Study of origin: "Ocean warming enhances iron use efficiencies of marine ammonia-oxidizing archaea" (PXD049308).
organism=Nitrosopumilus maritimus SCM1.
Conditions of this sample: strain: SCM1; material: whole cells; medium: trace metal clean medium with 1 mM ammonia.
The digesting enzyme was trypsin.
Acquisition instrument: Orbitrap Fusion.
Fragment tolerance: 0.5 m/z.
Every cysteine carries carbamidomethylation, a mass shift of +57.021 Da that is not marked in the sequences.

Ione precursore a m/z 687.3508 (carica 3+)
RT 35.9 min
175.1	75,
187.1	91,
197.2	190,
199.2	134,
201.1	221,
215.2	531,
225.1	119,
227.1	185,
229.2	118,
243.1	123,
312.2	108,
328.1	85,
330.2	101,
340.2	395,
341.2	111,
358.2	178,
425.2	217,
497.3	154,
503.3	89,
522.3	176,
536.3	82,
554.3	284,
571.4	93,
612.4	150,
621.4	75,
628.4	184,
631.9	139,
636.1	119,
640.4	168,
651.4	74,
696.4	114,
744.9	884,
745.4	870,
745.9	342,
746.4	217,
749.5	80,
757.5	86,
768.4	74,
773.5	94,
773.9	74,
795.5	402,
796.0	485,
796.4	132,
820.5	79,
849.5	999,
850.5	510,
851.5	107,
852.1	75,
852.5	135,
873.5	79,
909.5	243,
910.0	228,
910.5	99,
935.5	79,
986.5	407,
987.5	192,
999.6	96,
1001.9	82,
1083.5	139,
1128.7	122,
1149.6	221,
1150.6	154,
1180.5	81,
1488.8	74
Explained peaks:
175.1: y1 +R
522.3: y4 +FVT
849.5: y7 +PTE
425.2: y7^2
986.5: y8 +H
1149.6: y9 +Y
631.9: y10^2 +I
1488.8: y12 +PE
744.9: y12^2
497.3: y12^3
795.5: y13^2 +T
852.1: y14^2 +I
909.5: y15^2 +D
243.1: b2 +EL
358.2: b3 +D
225.1: b2-H2O
340.2: b3-H2O
554.3: b5-H2O
215.2: a2
330.2: a3
696.4: y11^2 or b12-H2O^2
850.5: y7 13C
987.5: y8 13C
1150.6: y9 13C
Leading candidate: ELDITPEIYHPTEFVTR (high)
Modified residues: none; Molecular formula: C94H142N22O30; Calculated monoisotopic mass: 2059.0262 Da; Taxon: Nitrosopumilus maritimus; Precursor neutral mass: 2059.031 Da